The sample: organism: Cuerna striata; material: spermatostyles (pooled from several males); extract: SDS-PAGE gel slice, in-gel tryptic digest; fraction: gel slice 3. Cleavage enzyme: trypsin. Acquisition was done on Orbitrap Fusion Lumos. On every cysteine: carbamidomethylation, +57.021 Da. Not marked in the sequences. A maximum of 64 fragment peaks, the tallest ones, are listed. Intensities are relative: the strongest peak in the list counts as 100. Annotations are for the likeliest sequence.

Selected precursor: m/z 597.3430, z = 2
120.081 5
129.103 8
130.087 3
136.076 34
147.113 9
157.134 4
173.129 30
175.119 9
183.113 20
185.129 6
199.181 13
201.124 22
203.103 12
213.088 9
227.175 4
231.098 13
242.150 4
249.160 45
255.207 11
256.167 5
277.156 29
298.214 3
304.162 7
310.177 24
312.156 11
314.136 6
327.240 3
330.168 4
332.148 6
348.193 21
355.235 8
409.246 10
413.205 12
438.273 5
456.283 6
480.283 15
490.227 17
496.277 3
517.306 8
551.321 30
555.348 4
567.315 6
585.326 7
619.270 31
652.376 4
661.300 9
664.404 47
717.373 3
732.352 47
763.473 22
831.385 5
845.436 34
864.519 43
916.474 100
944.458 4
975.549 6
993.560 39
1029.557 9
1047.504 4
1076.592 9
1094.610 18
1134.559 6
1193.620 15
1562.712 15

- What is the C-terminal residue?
  It is lysine (K).

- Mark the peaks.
  129.103 [y1-H2O] | 130.087 [y1-NH3] | 136.076 [imm(Y)] | 147.113 [y1] | 157.134 [internal-LA-CO] | 173.129 [a2] | 183.113 [b2-H2O] | 185.129 [internal-LA] | 201.124 [b2] | 203.103 [internal-TE-CO] | 213.088 [internal-TE-H2O] | 231.098 [internal-TE] | 242.150 [internal-AAV] | 256.167 [internal-LAA] | 310.177 [y2] | 312.156 [b3-H2O] | 314.136 [internal-TET-H2O] | 330.168 [b3] | 332.148 [internal-TET] | 355.235 [internal-VLAA] | 409.246 [y3] | 413.205 [b4-H2O] | 480.283 [y4] | 551.321 [y5] | 664.404 [y6] | 763.473 [y7] | 864.519 [y8] | 975.549 [y9-H2O] | 993.560 [y9] | 1029.557 [b10-H2O] | 1076.592 [y10-H2O] | 1094.610 [y10]

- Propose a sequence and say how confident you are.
  VTETVLAAVYK (confident)

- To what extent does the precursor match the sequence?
  Calc. m/z 597.3424, error +0.9 ppm.